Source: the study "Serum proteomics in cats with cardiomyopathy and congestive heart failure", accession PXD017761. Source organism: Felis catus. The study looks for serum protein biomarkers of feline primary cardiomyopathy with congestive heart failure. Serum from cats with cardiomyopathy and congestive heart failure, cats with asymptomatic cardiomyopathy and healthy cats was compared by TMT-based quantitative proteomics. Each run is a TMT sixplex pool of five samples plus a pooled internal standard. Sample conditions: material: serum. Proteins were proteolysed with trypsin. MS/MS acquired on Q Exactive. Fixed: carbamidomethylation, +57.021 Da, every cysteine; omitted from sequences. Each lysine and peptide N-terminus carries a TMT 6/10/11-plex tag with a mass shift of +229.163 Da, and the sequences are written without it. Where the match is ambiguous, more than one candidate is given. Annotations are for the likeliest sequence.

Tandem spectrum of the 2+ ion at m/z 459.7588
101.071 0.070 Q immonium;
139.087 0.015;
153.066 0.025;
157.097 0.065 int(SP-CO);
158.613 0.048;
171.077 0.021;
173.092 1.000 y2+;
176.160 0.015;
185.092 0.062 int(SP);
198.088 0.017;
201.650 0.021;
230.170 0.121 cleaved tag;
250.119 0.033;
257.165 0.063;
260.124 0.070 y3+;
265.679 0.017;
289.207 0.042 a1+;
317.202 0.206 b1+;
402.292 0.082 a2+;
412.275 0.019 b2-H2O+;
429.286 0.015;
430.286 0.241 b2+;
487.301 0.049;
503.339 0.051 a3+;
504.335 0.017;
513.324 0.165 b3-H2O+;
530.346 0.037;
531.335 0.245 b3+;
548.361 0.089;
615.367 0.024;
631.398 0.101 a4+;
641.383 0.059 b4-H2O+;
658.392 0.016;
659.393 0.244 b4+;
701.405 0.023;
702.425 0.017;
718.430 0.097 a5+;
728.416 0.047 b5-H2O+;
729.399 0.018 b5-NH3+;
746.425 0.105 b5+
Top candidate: SLTQSPG
Confidence: high
Close rivals: n/a
Precursor error: +1.0 ppm; Precursor neutral mass: 917.503 Da